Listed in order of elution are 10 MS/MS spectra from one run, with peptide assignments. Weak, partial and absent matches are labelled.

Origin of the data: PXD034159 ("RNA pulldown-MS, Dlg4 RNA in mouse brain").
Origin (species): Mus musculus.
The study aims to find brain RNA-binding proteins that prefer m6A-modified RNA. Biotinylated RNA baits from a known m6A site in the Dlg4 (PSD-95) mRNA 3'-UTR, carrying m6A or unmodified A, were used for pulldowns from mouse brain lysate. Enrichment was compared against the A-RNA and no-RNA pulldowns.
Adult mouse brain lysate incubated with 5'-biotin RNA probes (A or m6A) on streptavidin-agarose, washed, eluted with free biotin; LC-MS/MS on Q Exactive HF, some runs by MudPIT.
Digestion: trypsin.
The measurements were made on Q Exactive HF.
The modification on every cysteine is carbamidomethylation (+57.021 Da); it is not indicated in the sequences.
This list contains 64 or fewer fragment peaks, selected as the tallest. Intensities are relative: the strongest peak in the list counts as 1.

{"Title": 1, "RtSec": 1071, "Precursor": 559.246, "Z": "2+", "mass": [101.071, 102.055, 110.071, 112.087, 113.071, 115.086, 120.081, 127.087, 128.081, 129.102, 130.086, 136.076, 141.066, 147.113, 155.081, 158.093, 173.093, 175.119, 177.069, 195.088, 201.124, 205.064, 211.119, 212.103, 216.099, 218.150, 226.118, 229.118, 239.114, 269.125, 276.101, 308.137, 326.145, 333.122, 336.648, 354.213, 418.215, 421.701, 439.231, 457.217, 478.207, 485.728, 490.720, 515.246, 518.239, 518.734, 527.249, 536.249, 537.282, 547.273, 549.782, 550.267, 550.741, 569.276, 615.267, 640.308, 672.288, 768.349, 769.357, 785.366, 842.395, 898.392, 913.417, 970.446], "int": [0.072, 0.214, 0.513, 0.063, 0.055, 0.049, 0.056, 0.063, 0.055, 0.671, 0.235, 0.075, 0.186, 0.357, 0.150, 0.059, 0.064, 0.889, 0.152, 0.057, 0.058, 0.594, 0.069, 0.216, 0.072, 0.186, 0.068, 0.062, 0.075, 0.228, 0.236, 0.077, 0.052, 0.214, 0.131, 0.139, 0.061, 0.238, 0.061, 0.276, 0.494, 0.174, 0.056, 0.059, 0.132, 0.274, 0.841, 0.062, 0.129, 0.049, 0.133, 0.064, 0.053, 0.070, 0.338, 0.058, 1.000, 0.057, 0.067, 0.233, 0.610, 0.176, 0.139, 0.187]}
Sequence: M(ox)GAGLGHGMDR, 0.99
Fragment matches:
m/z 110.071: imm H
m/z 112.087: imm R-NH3
m/z 141.066: b2-CH4SO
m/z 158.093: y1-NH3
m/z 175.119: y1
m/z 177.069: a2
m/z 195.088: internal GH
m/z 205.064: b2
m/z 212.103: b3-CH4SO
m/z 269.125: b4-CH4SO
m/z 276.101: b3
m/z 308.137: y5++
m/z 333.122: b4
m/z 336.648: y6++
m/z 421.701: y8++
m/z 439.231: b6-CH4SO
m/z 457.217: y9++
m/z 478.207: y4
m/z 485.728: y10++
m/z 527.249: p-CH4SO++
m/z 615.267: y5
m/z 672.288: y6
m/z 768.349: y7-NH3
m/z 785.366: y7
m/z 842.395: y8
m/z 970.446: y10

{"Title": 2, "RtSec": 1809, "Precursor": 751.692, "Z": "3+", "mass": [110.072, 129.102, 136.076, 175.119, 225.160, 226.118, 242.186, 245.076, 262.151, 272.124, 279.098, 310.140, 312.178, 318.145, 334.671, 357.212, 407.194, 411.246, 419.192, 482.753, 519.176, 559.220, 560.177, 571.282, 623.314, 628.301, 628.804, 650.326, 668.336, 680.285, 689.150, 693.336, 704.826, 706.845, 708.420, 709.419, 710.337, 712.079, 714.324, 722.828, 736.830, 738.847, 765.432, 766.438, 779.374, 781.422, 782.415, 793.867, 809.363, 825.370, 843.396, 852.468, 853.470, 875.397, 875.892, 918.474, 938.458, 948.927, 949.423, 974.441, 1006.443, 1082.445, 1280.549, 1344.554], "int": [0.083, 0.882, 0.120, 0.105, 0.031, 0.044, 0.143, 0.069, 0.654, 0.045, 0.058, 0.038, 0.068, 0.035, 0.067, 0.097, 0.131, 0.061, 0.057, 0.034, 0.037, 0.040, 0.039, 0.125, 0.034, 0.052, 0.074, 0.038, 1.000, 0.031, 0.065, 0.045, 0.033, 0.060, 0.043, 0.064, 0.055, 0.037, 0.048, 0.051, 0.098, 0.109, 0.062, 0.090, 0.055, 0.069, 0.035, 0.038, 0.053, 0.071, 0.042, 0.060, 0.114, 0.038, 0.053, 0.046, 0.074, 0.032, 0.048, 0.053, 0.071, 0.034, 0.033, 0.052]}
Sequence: LKDFGSEPQM(ox)ADHLPPPDSR, 0.99
Fragment matches:
m/z 110.072: imm H
m/z 175.119: y1
m/z 225.160: b2-NH3
m/z 226.118: internal PQ
m/z 242.186: b2
m/z 262.151: y2
m/z 310.140: internal PPD
m/z 334.671: y6++
m/z 357.212: b3
m/z 407.194: internal PPPD
m/z 559.220: internal PQM(ox)AD
m/z 571.282: y5
m/z 650.326: y6-H2O
m/z 668.336: y6
m/z 706.845: y13-CH4SO++
m/z 736.830: b13++
m/z 738.847: y13++
m/z 781.422: y7
m/z 843.396: y16-CH4SO++
m/z 875.397: y16++
m/z 875.892: y16++ isotope
m/z 918.474: y8
m/z 948.927: y17++
m/z 949.423: y17++ isotope
m/z 974.441: y18-CH4SO++
m/z 1006.443: y18++

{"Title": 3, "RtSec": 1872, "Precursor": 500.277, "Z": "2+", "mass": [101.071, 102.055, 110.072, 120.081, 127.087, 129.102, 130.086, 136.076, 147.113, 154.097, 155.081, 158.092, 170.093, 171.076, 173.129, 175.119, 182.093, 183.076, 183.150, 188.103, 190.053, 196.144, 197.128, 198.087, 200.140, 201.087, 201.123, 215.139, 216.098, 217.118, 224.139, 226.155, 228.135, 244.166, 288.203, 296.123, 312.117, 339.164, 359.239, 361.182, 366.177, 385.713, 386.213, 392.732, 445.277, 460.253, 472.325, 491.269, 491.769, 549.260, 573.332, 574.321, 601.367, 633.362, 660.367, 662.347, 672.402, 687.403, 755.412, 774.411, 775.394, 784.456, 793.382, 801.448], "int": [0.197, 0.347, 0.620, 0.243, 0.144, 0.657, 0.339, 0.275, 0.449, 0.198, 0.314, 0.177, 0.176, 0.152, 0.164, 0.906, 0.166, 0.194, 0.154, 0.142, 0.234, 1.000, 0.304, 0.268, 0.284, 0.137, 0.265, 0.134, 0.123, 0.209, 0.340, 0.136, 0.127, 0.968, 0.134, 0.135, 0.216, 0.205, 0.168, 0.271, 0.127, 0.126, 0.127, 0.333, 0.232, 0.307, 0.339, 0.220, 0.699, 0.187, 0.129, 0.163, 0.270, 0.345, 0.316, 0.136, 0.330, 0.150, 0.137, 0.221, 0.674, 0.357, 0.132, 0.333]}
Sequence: QSPLEGLQK, 0.99
Fragment matches:
m/z 101.071: a1
m/z 102.055: imm E
m/z 129.102: y1-H2O
m/z 130.086: y1-NH3
m/z 147.113: y1
m/z 188.103: a2
m/z 198.087: b2-H2O
m/z 216.098: b2
m/z 296.123: b3-NH3
m/z 392.732: y7++
m/z 445.277: y4
m/z 491.269: p-H2O++
m/z 491.769: p-NH3++
m/z 574.321: y5
m/z 687.403: y6
m/z 784.456: y7
Another precursor seems to contribute: QAEAELALR [z=2] - y1 175.119, y2 288.203, y3 359.239, y4 472.325, y5 601.367, y6 672.402, y7 801.448

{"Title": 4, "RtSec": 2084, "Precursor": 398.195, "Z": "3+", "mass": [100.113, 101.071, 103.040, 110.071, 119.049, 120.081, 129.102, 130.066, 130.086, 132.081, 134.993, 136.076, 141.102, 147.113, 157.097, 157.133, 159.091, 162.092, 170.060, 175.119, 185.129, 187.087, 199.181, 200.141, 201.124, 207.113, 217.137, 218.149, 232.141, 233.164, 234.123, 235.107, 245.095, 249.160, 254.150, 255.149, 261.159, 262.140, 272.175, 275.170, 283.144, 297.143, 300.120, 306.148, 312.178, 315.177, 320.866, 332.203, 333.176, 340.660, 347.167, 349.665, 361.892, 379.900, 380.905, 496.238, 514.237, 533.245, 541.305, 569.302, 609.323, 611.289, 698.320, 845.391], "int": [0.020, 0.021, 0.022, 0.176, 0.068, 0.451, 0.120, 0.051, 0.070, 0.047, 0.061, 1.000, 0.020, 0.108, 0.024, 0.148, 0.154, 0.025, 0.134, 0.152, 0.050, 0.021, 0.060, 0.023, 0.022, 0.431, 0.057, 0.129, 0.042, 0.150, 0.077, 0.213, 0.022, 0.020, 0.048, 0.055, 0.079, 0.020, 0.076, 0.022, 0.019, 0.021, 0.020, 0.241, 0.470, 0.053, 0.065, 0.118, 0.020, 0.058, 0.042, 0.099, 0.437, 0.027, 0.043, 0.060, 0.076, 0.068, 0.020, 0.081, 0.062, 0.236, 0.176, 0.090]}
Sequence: YALFSPSDHR, 0.99
Fragment matches:
m/z 110.071: imm H
m/z 120.081: imm F
m/z 136.076: imm Y
m/z 157.133: internal AL-CO
m/z 175.119: y1
m/z 185.129: internal AL
m/z 207.113: a2
m/z 233.164: internal LF-CO
m/z 235.107: b2
m/z 261.159: internal LF
m/z 297.143: y5-H2O++
m/z 300.120: internal PSD
m/z 306.148: y5++
m/z 312.178: y2
m/z 340.660: y6-H2O++
m/z 349.665: y6++
m/z 514.237: y4
m/z 611.289: y5
m/z 698.320: y6
m/z 845.391: y7

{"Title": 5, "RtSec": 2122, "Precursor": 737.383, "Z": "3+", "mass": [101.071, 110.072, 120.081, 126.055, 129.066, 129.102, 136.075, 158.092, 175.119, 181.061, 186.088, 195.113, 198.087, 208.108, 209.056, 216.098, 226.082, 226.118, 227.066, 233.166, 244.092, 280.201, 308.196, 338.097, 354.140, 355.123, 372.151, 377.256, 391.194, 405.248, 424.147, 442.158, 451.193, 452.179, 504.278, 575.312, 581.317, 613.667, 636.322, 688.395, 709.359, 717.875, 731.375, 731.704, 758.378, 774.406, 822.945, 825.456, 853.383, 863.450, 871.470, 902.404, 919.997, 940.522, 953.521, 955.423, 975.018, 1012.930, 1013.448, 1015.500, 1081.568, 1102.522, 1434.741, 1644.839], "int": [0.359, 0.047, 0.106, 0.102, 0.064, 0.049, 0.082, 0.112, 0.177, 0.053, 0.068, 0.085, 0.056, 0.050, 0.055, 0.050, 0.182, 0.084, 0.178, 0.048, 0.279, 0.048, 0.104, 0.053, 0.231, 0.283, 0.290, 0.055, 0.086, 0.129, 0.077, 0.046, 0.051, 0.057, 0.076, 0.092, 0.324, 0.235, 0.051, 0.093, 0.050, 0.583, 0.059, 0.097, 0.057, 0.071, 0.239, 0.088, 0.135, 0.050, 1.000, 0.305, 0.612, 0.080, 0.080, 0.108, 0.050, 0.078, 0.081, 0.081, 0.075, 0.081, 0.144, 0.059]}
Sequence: QDQPPPLPQQQQHLALSER, 0.99
Fragment matches:
m/z 101.071: a1
m/z 110.072: imm H
m/z 158.092: y1-NH3
m/z 175.119: y1
m/z 195.113: internal PP
m/z 216.098: a2
m/z 226.082: b2-H2O
m/z 226.118: internal QP
m/z 227.066: b2-NH3
m/z 244.092: b2
m/z 308.196: internal PPL
m/z 354.140: b3-H2O
m/z 355.123: b3-NH3
m/z 372.151: b3
m/z 391.194: y3
m/z 405.248: internal PPPL
m/z 451.193: b4-H2O
m/z 452.179: b4-NH3
m/z 504.278: y4
m/z 575.312: y5
m/z 613.667: y16+++
m/z 688.395: y6
m/z 709.359: y12-NH3++
m/z 717.875: y12++
m/z 731.375: p-H2O+++
m/z 731.704: p-NH3+++
m/z 758.378: b7-H2O
m/z 774.406: y13++
m/z 822.945: y14++
m/z 825.456: y7
m/z 871.470: y15++
m/z 919.997: y16++
m/z 953.521: y8
m/z 975.018: y17-H2O++
m/z 1081.568: y9
m/z 1434.741: y12

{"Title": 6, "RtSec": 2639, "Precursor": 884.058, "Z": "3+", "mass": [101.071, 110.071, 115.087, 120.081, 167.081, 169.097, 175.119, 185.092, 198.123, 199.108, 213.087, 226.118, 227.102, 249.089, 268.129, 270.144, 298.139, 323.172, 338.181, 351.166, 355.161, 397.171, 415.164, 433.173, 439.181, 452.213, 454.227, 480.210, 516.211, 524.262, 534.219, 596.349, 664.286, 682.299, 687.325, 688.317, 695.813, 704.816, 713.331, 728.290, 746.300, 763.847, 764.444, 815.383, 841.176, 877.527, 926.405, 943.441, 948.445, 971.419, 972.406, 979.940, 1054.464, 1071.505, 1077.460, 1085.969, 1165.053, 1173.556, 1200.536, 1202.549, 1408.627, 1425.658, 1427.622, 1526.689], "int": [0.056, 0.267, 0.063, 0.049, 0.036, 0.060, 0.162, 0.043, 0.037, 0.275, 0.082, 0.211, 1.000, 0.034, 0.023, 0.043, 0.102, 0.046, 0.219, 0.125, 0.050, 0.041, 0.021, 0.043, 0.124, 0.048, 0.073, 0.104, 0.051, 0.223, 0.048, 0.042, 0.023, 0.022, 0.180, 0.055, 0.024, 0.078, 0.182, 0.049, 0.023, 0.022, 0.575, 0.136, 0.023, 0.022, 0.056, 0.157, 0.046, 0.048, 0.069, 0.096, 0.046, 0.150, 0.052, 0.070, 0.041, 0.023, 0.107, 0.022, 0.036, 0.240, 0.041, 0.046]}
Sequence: (pyro)-QAAPEPDPSTM(ox)TPQEQQQYWYR, 0.99
Fragment matches:
m/z 101.071: imm Q
m/z 167.081: internal PS-H2O
m/z 169.097: internal AP
m/z 175.119: y1
m/z 185.092: internal PS
m/z 199.108: internal TP
m/z 213.087: internal PD
m/z 226.118: a3
m/z 227.102: internal PE
m/z 249.089: internal TM(ox)
m/z 298.139: internal APE
m/z 323.172: a4
m/z 338.181: y2
m/z 351.166: b4
m/z 355.161: internal PQE
m/z 397.171: internal PDPS
m/z 433.173: internal PSTM(ox)
m/z 439.181: internal PEPD
m/z 452.213: a5
m/z 480.210: b5
m/z 524.262: y3
m/z 534.219: internal PSTM(ox)T
m/z 687.325: y4
m/z 704.816: y10-NH3++
m/z 713.331: y10++
m/z 763.847: y11++
m/z 815.383: y5
m/z 926.405: y6-NH3
m/z 943.441: y6
m/z 971.419: y15-NH3++
m/z 979.940: y15++
m/z 1054.464: y7-NH3
m/z 1071.505: y7
m/z 1077.460: y17-NH3++
m/z 1085.969: y17++
m/z 1200.536: y8
m/z 1408.627: y10-NH3
m/z 1425.658: y10
m/z 1526.689: y11

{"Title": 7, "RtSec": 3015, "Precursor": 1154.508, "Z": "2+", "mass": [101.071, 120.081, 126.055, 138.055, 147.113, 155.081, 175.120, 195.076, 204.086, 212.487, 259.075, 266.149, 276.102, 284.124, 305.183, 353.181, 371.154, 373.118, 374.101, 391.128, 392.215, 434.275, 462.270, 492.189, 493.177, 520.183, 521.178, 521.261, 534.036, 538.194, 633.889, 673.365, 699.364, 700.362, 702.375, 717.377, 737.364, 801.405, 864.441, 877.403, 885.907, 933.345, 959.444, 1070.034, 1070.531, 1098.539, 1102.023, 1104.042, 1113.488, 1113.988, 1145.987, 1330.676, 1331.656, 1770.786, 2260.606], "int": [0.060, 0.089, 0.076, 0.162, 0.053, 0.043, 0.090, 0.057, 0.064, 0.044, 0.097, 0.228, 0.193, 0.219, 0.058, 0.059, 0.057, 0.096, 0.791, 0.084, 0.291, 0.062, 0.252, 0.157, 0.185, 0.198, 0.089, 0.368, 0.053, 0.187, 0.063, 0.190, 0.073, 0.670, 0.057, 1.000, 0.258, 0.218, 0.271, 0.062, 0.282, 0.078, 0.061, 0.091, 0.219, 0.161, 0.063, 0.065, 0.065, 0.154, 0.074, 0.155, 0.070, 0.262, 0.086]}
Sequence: QM(ox)DFPGESSSQSFFPVESGTK, 0.99
Fragment matches:
m/z 101.071: a1
m/z 120.081: imm F
m/z 147.113: y1
m/z 155.081: internal PG
m/z 259.075: b2-NH3
m/z 276.102: b2
m/z 284.124: internal PGE
m/z 305.183: y3
m/z 371.154: internal PGES
m/z 373.118: b3-H2O
m/z 374.101: b3-NH3
m/z 391.128: b3
m/z 392.215: y4
m/z 520.183: b4-H2O
m/z 521.178: b4-NH3
m/z 521.261: y5
m/z 538.194: b4
m/z 699.364: y7-H2O
m/z 700.362: y7-NH3
m/z 717.377: y7
m/z 864.441: y8
m/z 877.403: y17-NH3++
m/z 885.907: y17++
m/z 959.444: y18++
m/z 1098.539: y10
m/z 1145.987: p-NH3++
m/z 1770.786: y17

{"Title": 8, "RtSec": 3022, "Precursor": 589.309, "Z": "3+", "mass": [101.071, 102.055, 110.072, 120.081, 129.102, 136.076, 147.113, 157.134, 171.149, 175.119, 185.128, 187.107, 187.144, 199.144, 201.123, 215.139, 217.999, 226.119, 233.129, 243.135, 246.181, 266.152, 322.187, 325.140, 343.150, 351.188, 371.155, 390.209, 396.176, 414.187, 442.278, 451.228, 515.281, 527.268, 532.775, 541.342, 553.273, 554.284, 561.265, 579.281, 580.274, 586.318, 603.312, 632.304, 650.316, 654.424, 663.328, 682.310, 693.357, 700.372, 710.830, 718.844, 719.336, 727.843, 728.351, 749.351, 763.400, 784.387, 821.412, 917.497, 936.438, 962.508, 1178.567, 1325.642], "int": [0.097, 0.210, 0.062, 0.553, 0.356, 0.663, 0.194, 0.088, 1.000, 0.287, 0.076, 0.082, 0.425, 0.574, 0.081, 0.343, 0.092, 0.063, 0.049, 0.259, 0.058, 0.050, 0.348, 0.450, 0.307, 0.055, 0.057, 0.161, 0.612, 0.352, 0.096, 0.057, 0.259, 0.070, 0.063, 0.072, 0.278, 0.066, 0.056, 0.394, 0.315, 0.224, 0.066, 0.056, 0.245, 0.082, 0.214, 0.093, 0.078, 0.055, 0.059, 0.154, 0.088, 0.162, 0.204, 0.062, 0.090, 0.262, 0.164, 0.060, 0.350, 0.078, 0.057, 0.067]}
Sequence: VVIEFNKDQLEEFR, 0.99
Fragment matches:
m/z 101.071: imm Q
m/z 102.055: imm E
m/z 120.081: imm F
m/z 171.149: a2
m/z 175.119: y1
m/z 199.144: b2
m/z 226.119: y3++
m/z 322.187: y2
m/z 451.228: y3
m/z 532.775: y8++
m/z 580.274: y4
m/z 663.328: y10++
m/z 693.357: y5
m/z 718.844: y11-H2O++
m/z 719.336: y11-NH3++
m/z 727.843: y11++
m/z 728.351: y11++ isotope
m/z 784.387: y12++
m/z 821.412: y6
m/z 936.438: y7
m/z 1178.567: y9
m/z 1325.642: y10

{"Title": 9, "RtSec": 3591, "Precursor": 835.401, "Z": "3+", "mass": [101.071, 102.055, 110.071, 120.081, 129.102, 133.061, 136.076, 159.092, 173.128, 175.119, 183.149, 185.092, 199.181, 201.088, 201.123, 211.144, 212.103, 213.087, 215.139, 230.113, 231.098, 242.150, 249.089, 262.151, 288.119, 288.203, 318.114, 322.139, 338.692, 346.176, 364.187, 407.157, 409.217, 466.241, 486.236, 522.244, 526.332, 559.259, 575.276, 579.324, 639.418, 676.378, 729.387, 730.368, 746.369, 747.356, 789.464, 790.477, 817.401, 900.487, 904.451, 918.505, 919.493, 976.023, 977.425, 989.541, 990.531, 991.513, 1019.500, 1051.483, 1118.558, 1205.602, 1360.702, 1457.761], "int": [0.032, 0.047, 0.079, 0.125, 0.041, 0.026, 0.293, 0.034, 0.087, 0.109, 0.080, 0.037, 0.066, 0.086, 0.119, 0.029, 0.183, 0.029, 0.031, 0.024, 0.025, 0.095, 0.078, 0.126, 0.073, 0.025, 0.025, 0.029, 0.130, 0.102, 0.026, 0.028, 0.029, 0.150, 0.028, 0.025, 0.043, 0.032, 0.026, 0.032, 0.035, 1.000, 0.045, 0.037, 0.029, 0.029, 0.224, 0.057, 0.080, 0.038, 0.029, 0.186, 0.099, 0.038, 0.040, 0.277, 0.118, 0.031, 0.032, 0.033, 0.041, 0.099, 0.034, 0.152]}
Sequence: LSYASAESLETM(ox)SEAELPLGFSR, 0.99
Fragment matches:
m/z 102.055: imm E
m/z 120.081: imm F
m/z 136.076: imm Y
m/z 173.128: a2
m/z 175.119: y1
m/z 183.149: internal LP-CO
m/z 201.088: internal AE
m/z 201.123: b2
m/z 211.144: internal LP
m/z 212.103: internal ASA-H2O
m/z 213.087: internal ET-H2O
m/z 230.113: internal ASA
m/z 231.098: internal ET
m/z 249.089: internal TM(ox)
m/z 262.151: y2
m/z 288.119: internal SAE
m/z 322.139: internal SYA
m/z 338.692: y6++
m/z 346.176: b3-H2O
m/z 364.187: b3
m/z 409.217: y3
m/z 466.241: y4
m/z 579.324: y5
m/z 676.378: y6
m/z 789.464: y7
m/z 900.487: y8-H2O
m/z 918.505: y8
m/z 989.541: y9

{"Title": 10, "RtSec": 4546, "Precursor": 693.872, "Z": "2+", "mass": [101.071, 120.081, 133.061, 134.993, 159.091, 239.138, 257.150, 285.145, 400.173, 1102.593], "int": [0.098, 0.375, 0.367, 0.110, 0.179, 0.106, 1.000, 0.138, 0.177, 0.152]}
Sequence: (ac)-ELDELLKEISR, 0.60
Fragment matches:
m/z 257.150: a2
m/z 285.145: b2
m/z 400.173: b3
m/z 1102.593: y9